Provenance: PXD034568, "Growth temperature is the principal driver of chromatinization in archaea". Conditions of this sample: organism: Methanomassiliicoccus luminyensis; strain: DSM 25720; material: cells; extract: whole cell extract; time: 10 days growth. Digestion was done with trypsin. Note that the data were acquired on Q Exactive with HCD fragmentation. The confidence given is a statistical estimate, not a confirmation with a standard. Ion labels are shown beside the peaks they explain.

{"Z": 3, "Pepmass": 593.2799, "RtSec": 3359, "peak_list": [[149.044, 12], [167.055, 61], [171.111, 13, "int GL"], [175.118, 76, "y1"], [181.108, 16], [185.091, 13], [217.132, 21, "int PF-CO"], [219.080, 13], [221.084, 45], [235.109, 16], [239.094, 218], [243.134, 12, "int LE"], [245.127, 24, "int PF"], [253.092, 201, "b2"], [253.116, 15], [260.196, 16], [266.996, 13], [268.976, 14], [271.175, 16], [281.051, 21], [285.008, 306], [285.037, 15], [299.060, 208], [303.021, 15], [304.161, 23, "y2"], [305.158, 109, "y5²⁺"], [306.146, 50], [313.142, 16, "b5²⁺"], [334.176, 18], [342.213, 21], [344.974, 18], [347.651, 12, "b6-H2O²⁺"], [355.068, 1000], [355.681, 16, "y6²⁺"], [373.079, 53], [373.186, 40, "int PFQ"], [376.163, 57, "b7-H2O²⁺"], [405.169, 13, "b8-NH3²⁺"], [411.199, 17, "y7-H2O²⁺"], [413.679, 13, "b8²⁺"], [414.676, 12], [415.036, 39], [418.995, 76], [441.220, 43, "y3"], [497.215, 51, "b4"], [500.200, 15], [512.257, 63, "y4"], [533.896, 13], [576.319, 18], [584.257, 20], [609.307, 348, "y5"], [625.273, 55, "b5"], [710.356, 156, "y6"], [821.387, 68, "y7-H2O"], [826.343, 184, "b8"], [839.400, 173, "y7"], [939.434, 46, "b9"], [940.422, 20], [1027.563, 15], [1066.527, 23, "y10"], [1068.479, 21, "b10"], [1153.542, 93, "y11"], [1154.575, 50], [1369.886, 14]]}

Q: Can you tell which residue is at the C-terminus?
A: Arginine (R)

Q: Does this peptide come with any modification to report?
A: No.

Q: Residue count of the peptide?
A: It contains 16 residues.

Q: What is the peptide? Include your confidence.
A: HDPFQSGGLETPAHER
Conf.: very strong